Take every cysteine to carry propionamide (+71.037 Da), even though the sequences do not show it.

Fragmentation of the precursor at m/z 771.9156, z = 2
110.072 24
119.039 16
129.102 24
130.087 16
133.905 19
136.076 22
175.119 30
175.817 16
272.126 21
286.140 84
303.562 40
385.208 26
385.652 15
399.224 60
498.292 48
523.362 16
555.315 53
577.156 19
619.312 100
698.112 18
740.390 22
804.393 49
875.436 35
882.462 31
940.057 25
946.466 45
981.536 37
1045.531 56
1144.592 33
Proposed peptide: GDILVVAAGQPEM[Oxidation]VK (prob. 0.99)
Monoisotopic mass: 1541.8123 Da; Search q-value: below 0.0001; Species: Bos taurus; Precursor neutral mass: 1541.817 Da; Order not shown by the fragments: G1-I3, G9-Q10, P11-K15
Matched peaks: 619.312: y5+ | 286.140: b3+ | 399.224: b4+ | 1045.531: y10+ | 555.315: y5-CH4SO+ | 804.393: y7+ | 498.292: b5+ | 946.466: y9+ | 981.536: y10-CH4SO+ | 875.436: y8+ | 882.462: y9-CH4SO+ | 129.102: y1-H2O+ | 740.390: y7-CH4SO+ | 130.087: y1-NH3+

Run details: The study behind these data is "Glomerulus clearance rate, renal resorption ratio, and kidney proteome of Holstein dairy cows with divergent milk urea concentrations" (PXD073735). The sample derives from Bos taurus. Digestion: trypsin. The peptides were measured on Q Exactive HF.